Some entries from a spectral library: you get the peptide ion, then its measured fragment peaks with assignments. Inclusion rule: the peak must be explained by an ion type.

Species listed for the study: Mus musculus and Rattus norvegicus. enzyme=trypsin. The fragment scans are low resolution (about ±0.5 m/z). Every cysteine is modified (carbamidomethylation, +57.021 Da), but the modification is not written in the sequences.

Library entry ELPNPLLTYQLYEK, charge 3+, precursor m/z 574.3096
439.4 (58) y3
472.8 (35) y7^2
529.4 (30) y8^2
633.1 (24) b11-H2O^2
634.3 (33) y10^2
664.4 (31) b6
680.5 (80) y5
731.0 (77) y12-H2O^2
739.9 (100) y12^2
777.5 (29) b7
843.5 (43) y6
944.7 (27) y7
Est. probability: 0.99

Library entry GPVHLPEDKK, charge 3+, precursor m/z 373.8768
275.2 (25) y2
308.6 (42) y5^2
391.1 (22) b4
423.2 (65) b8^2
433.8 (43) y7^2
483.3 (100) y8^2
487.4 (30) b9^2
616.4 (35) y5
Est. probability: 0.99

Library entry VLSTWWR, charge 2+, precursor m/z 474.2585
185.1 (16) a2
213.2 (18) b2
300.2 (4) b3
359.2 (13) y5-H2O^2
361.2 (8) y2
383.3 (3) b4-H2O
547.4 (12) y3
648.4 (9) y4
717.4 (5) y5-H2O
735.5 (100) y5
848.5 (3) y6
Est. probability: 0.99

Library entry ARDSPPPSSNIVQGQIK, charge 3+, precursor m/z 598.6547
445.3 (24) y4
505.4 (19) b10^2
561.9 (100) b11^2
573.4 (27) y5
672.5 (99) y6
675.5 (30) b13^2
824.5 (17) b16^2
Est. probability: 0.99

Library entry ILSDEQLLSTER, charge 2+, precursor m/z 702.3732
227.2 (6) b2
405.3 (17) y3
474.4 (5) y4-H2O
492.3 (98) y4
558.4 (5) b5
580.5 (7) y10-H2O^2
605.4 (63) y5
637.0 (5) y11-H2O^2
646.3 (27) y11^2
668.4 (11) b6-H2O
718.5 (38) y6
781.5 (9) b7-H2O
799.5 (27) b7
846.6 (33) y7
894.6 (11) b8-H2O
912.6 (29) b8
975.7 (13) y8
1090.7 (12) y9
1159.7 (7) y10-H2O
1177.7 (100) y10
1290.9 (6) y11
Est. probability: 0.99